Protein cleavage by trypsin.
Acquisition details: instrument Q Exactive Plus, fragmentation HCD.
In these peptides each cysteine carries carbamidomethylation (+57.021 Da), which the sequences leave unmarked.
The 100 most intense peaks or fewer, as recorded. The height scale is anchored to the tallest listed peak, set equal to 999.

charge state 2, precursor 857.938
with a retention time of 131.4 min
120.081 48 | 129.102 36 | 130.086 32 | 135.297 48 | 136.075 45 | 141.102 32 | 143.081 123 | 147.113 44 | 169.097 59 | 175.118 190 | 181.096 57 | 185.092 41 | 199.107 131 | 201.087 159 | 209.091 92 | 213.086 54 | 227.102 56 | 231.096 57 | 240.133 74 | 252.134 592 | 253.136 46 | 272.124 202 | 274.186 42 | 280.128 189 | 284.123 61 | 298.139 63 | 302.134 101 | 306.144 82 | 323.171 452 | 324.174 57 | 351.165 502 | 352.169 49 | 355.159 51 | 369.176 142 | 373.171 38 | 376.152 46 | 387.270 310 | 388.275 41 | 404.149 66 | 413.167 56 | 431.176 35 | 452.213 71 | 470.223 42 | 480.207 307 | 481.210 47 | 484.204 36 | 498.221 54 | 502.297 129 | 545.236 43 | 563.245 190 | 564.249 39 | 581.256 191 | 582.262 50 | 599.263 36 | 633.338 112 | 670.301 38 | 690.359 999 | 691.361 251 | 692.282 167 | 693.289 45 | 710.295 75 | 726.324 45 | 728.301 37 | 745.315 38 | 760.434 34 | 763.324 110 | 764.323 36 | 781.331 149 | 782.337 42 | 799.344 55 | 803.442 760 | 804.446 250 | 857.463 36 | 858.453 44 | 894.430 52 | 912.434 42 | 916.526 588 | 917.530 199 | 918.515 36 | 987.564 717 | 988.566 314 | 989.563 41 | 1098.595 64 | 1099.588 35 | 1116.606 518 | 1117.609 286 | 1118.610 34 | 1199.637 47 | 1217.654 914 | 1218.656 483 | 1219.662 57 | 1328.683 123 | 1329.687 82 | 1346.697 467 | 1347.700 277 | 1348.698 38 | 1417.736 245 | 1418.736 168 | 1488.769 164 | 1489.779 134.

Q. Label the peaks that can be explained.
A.
y1 +R 175.118
y2 +V 274.186
y3 +L 387.270
y4 +D 502.297
y5 +M 633.338
y6 +G 690.359
y7 +L 803.442
y8 +L 916.526
y9 +A 987.564
y10 +E 1116.606
y11 +T 1217.654
y12 +E 1346.697
y13 +A 1417.736
y14 +A 1488.769
b2 +EP 227.102
b3 +A 298.139
b4 +A 369.176
b5 +E 498.221
b6 +T 599.263
b7 +E 728.301
b8 +A 799.344
b9 +L 912.434
y10-H2O 1098.595
y11-H2O 1199.637
y12-H2O 1328.683
b2-H2O 209.091
b3-H2O 280.128
b4-H2O 351.165
b5-H2O 480.207
b6-H2O 581.256
b7-H2O 710.295
b8-H2O 781.331
a2 199.107
a5 470.223
int(PA-CO) 141.102
int(AA) 143.081
int(PA) 169.097
int(AE) 201.087
int(ET-H2O) 213.086
int(ET) 231.096
int(PAA) 240.133
int(AAE) 272.124
int(AET-H2O) 284.123
int(AET) 302.134
int(AAET) 373.171
int(AETE) 431.176
b4-H2O 13C 352.169
y3 13C 388.275
b5-H2O 13C 481.210
b6-H2O 13C 582.262
y6 13C 691.361
b8-H2O 13C 782.337
y7 13C 804.446
y8 13C 917.530
y9 13C 988.566
y9 13C2 989.563
y10 13C 1117.609
y10 13C2 1118.610
y11 13C 1218.656
y11 13C2 1219.662
y12-H2O 13C 1329.687
y12 13C 1347.700
y12 13C2 1348.698
y13 13C 1418.736
y14 13C 1489.779

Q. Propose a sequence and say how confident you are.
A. EPAAETEALLGMDLVR
Confidence in the match: confident

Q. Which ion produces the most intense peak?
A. m/z 690.359: y6, the last 6 residues (GMDLVR), charge 1+.

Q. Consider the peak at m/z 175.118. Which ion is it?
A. The peak at m/z 175.118 is the ion y1, which here means the last residue (R), charge 1+.